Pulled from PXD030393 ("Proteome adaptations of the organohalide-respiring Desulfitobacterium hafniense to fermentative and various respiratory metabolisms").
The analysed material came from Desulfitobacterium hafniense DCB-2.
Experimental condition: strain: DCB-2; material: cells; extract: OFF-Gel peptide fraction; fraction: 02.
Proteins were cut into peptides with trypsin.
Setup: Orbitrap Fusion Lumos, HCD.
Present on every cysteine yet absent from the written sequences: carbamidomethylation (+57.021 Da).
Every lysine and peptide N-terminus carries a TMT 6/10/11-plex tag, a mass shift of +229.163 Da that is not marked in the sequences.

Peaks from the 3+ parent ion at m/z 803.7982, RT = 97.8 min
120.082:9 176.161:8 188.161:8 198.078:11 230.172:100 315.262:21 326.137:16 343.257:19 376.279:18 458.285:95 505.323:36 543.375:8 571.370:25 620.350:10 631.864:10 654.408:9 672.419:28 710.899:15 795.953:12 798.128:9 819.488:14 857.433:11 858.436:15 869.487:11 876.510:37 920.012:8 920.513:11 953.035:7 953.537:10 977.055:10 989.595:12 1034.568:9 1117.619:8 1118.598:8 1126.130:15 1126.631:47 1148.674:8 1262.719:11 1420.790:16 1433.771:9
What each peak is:
ion	m/z
y1 +K	376.28
y2 +E	505.32
y3 +D	620.35
y7	1148.67
y9 +GG	1262.72
y9²⁺	631.86
y11 +GT	1420.79
y11²⁺	710.90
y13²⁺ +GL	795.95
y14²⁺ +F	869.49
y15²⁺ +T	920.01
b1 +I	343.26
b2 +D	458.29
b3 +I	571.37
b4 +T	672.42
b5 +F	819.49
b6 +G	876.51
b7 +L	989.60
b16²⁺	953.04
b4-H2O	654.41
a1	315.26
a3	543.38
parent-NH3³⁺	798.13
immonium F	120.08
whole tag	230.17
y15²⁺ iso1	920.51
b16²⁺ iso1	953.54
Top candidate: IDITFGLGTGGGGGKDEK
Match confidence: high
Close rivals: -
Mods: only the fixed ones | Precursor mass error: +8.6 ppm | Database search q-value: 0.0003 | Measured neutral mass: 2408.373 Da | Termini: one end was not made by the enzyme | Order taken from the database: G8-T9, G12-K15